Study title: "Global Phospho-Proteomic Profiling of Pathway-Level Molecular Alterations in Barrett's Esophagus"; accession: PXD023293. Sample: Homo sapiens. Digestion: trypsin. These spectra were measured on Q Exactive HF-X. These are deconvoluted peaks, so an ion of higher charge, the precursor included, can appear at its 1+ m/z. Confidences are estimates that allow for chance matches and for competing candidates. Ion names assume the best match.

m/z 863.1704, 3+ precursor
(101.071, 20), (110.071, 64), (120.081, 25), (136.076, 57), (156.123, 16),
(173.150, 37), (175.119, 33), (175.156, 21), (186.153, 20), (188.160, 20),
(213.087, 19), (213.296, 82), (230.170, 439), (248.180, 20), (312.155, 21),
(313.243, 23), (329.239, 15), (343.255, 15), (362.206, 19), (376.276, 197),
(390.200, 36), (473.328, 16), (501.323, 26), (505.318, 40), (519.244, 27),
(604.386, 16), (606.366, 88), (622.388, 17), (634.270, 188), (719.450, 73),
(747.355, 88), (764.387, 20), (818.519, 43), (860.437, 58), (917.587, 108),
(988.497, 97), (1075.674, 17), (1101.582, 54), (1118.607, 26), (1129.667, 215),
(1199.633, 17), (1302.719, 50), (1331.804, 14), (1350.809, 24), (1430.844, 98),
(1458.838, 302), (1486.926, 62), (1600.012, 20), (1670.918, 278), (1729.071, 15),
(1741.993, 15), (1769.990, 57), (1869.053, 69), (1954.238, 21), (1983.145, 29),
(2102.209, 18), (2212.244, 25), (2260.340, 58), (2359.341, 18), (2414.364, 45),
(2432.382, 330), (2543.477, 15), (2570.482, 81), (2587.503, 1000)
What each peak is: 376.276 is y1, 505.318 is y2, 606.366 is y3, 719.450 is y4, 818.519 is y5, 917.587 is y6, 1129.667 is y8, 1486.926 is y9, 1600.012 is y10, 1954.238 is y13, 390.200 is b1, 519.244 is b2, 634.270 is b3, 747.355 is b4, 860.437 is b5, 988.497 is b6, 1101.582 is b7, 1458.838 is b8, 1670.918 is b10, 1769.990 is b11, 1869.053 is b12, 2212.244 is b15, 362.206 is a1, 1430.844 is a8, 1741.993 is a11, 2587.503 is prec, 213.087 is int PD, 312.155 is int PDV, 101.071 is immonium Q, 230.170 is tag ion
Possible peptides:
* [TMT6plex]-C[Carbamidomethyl]EDIIQLK[TMT6plex]PDVVITEK[TMT6plex] (near certain)
Modifications: a TMT 6/10/11-plex tag on the N-terminus, carbamidomethylation on C1, a TMT 6/10/11-plex tag on K8 and a TMT 6/10/11-plex tag on K16 | Chemical formula: C107[13C]12H202N23[15N]3O34S | Calculated monoisotopic mass: 2586.4911 Da | Matched intensity: 74% | Backbone bonds with an ion: 14 of 15 | Species: Homo sapiens | Measured neutral mass: 2586.489 Da | Termini: one end was not made by the enzyme | Residues the ladder does not order: P9-D10